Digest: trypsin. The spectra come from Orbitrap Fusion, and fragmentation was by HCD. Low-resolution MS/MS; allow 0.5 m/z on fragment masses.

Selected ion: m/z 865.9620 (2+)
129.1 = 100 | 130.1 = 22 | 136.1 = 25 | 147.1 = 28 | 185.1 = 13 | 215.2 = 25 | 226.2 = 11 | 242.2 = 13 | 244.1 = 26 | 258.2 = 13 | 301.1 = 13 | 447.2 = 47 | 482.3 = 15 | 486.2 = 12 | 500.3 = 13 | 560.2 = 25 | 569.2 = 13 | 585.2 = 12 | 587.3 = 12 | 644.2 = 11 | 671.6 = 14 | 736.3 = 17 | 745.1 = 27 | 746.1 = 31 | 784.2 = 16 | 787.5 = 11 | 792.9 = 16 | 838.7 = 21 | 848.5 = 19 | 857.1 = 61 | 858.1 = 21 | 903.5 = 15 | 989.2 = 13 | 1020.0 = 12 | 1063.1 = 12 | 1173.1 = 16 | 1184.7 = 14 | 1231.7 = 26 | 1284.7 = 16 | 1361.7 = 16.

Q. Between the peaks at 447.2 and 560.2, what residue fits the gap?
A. Observed difference: 113.0. Matching residue: leucine or isoleucine (L/I). Residue mass: 113.1.

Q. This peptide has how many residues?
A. The peptide is 16 residues long.

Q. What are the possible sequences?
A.
* ELKESGELVSVLKGDQ [almost certain, 99%]

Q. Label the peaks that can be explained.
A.
129.1 → y1-H2O
857.1 → p-H2O²⁺
447.2 → y4
746.1 → y7
147.1 → y1
745.1 → y14²⁺
244.1 → y2-H2O
1231.7 → y12
215.2 → a2
560.2 → y5
1284.7 → b12
482.3 → b4-H2O
301.1 → y3-H2O
500.3 → b4
569.2 → b5-H2O
587.3 → b5
644.2 → b6

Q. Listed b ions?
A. b4, b5, b6 and b12.

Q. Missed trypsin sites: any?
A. 2 left uncut: after K3 and K13.

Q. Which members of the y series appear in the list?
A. y1, y4, y5, y7, y12 and y14.

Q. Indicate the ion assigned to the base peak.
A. m/z 129.1 represents y1-H2O, namely the last residue (Q), charge 1+ after loss of water.